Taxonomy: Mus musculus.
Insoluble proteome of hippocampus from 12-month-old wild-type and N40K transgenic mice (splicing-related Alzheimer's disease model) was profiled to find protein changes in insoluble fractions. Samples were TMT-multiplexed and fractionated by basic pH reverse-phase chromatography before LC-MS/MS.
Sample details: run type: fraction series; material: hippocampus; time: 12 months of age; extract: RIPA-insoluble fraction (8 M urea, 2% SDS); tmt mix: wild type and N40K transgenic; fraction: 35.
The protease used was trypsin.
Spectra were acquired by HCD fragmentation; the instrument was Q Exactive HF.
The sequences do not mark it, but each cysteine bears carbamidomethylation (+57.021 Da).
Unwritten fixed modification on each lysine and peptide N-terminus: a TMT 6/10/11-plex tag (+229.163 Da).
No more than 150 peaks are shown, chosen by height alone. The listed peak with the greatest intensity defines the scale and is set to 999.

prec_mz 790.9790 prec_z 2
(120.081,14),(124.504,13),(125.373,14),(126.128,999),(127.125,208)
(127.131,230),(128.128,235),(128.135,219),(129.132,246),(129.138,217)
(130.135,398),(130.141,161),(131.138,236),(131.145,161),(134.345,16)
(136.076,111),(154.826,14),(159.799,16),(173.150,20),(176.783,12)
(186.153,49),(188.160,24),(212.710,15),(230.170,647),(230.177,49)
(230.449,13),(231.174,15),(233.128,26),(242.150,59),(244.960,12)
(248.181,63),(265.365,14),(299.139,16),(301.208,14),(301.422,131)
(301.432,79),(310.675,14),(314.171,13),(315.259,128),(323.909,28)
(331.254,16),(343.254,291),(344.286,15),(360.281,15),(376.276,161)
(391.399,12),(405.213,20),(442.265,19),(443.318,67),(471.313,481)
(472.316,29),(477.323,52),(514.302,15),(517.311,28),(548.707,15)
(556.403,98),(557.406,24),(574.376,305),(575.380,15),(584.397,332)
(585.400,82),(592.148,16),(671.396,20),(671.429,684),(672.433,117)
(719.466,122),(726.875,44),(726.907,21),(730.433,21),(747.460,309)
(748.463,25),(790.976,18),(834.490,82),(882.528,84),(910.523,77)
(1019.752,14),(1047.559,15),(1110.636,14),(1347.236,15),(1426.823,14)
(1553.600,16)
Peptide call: LQLYYPPTK
Estimated confidence: very high, 99%
Also possible: none found
Modifications: only the fixed ones | Calculated monoisotopic mass: 1579.9380 Da | Precursor error: +3.5 ppm | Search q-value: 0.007 | From protein: Jouberin (Ahi1, Q8K3E5) | Taxon: Mus musculus | Residues the ladder does not order: none
Fragment ions:
m/z 126.128: reporter
m/z 127.125: reporter
m/z 127.131: reporter
m/z 128.128: reporter
m/z 128.135: reporter
m/z 129.132: reporter
m/z 129.138: reporter
m/z 130.135: reporter
m/z 130.141: reporter
m/z 131.138: reporter
m/z 131.145: reporter
m/z 136.076: Y immonium
m/z 230.170: whole tag
m/z 231.174: whole tag iso1
m/z 242.150: internal QL
m/z 315.259: a1
m/z 343.254: b1
m/z 376.276: y1
m/z 405.213: internal QLY
m/z 443.318: a2
m/z 471.313: b2
m/z 472.316: b2 iso1
m/z 477.323: y2
m/z 556.403: a3
m/z 557.406: a3 iso1
m/z 574.376: y3
m/z 575.380: y3 iso1
m/z 584.397: b3
m/z 585.400: b3 iso1
m/z 671.429: y4
m/z 672.433: y4 iso1
m/z 719.466: a4
m/z 730.433: b4-17
m/z 747.460: b4
m/z 748.463: b4 iso1
m/z 790.976: p^2
m/z 834.490: y5
m/z 882.528: a5
m/z 910.523: b5
m/z 1110.636: y7